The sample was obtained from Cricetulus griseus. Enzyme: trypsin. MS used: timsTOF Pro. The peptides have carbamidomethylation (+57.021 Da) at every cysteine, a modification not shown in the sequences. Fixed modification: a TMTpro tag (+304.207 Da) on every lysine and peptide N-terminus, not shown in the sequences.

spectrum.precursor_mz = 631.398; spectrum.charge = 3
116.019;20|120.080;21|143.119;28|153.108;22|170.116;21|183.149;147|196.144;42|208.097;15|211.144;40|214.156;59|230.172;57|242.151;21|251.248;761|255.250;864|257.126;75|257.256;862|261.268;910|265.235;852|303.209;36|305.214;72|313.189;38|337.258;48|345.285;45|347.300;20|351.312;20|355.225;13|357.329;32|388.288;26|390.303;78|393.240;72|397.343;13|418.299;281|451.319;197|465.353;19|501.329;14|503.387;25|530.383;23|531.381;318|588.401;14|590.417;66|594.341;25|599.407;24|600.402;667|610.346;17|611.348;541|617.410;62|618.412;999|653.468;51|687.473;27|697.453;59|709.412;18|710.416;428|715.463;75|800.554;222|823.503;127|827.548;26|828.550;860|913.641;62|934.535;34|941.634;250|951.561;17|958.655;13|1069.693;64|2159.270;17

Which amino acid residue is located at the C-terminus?
K = lysine.

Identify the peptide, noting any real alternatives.
LLSPLLQIVCK
Assignment confidence: confident
Next best: none

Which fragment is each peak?
- 618.412: b(3)
- 828.550: b(5)
- 600.402: b(3)-H2O
- 611.348: y(2)
- 710.416: y(3)
- 531.381: b(2)
- 418.299: b(1)
- 941.634: b(6)
- 800.554: a(5)
- 451.319: y(1)
- 183.149: int. PL-CO
- 823.503: y(4)
- 390.303: a(1)
- 715.463: b(4)
- 305.214: intact tag
- 590.417: a(3)
- 1069.693: b(7)
- 913.641: a(6)
- 214.156: int. LQ-CO
- 697.453: b(4)-H2O
- 211.144: int. PL
- 934.535: y(5)-NH3
- 687.473: a(4)
- 503.387: a(2)
- 242.151: int. LQ
- 951.561: y(5)